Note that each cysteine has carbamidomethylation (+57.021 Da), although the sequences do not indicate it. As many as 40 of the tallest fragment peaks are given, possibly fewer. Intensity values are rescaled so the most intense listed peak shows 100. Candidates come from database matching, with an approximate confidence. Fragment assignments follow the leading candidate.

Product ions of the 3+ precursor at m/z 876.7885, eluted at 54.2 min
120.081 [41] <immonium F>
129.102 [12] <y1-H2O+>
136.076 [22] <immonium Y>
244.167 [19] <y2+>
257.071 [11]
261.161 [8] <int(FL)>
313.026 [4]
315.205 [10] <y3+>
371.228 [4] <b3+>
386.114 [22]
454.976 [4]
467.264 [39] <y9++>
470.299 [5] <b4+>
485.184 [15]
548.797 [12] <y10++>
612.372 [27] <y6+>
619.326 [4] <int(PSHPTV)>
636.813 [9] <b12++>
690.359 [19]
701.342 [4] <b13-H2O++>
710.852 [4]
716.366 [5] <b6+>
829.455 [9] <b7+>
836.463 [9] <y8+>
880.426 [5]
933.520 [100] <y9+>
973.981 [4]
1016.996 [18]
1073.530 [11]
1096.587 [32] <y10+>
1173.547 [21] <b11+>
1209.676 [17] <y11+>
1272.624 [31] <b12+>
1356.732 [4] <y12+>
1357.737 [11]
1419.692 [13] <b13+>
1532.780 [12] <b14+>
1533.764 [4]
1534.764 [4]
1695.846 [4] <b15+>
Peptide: KELVDMLGDDGVFLYPSHPTVAPK
Assignment confidence: 99%
Other contenders: nothing close
Mods: none | Molecular formula: C120H186N28O36S | Calculated mass: 2627.3305 Da | Error: +5.0 ppm | Intensity explained: 77% | Backbone bonds with an ion: 13 of 23 | Protein match: Fatty-acid amide hydrolase 2 (FAAH2, Q6GMR7) | Protein's organism: Homo sapiens | Measured neutral mass: 2627.344 Da

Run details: Species: Homo sapiens. Peptides were generated by digestion with trypsin. Fragmented using HCD.